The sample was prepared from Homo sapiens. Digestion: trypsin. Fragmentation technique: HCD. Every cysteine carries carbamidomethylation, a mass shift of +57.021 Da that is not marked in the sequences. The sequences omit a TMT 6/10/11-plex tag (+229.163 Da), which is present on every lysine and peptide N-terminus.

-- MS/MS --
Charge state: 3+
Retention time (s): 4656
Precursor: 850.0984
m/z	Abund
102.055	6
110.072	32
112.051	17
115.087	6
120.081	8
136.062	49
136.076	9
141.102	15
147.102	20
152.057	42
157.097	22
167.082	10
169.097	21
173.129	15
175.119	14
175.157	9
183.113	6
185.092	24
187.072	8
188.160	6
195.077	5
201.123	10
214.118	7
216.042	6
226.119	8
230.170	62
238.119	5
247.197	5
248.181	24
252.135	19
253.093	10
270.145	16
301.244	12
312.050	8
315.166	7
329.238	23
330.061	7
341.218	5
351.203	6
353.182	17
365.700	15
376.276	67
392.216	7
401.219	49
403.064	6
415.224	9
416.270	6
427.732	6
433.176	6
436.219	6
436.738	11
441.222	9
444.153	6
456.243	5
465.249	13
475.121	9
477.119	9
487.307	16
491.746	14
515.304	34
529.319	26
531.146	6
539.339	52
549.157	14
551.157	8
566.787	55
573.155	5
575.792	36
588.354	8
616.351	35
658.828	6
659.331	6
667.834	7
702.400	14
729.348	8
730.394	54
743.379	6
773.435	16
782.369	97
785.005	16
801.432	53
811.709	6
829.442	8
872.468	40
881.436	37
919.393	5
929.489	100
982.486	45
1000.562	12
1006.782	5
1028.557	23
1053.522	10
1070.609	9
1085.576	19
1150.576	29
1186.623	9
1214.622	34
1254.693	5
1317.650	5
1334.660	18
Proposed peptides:
1. VSAENAAGVGEPSPATVY(ph)YK [0.99]
Modified residues: phosphorylation on Y18
Mass error: +2.7 ppm
Explained intensity: 67%
Backbone bonds with an ion: 18 of 19
Protein match: Titin (TTN, Q8WZ42)
Residues: 24820-24839
Measured neutral mass: 2547.273 Da
Residues the ladder does not order: P12-S13
Assignments: E immonium 102.06, Y immonium 136.08, int. PA-CO 141.10, int. GV 157.10, int. PS-H2O 167.08, int. PA 169.10, int. TV-CO 173.13, int. TV-H2O 183.11, int. PS 185.09, int. GE 187.07, int. TV 201.12, int. GVG 214.12, Y(ph) immonium 216.04, cleaved tag 230.17, int. PAT-H2O 252.14, int. PAT 270.15, a1 301.24, b1 329.24, int. PSPA 353.18, y1 376.28, b2 416.27, y4^2+ 441.22, int. TVY(ph) 444.15, b3 487.31, y5^2+ 491.75, y2 539.34, y7-H2O^2+ 566.79, y7^2+ 575.79, a4 588.35, b4 616.35, y9-H2O^2+ 658.83, y9-H2O^2+ M+1 659.33, y9^2+ 667.83, a5 702.40, b5 730.39, a6 773.44, y3 782.37, b6 801.43, b7 872.47, y4 881.44, b8 929.49, y5 982.49, a9 1000.56, b9 1028.56, y6 1053.52, b10 1085.58, y7 1150.58, a11 1186.62, b11 1214.62, y9 1334.66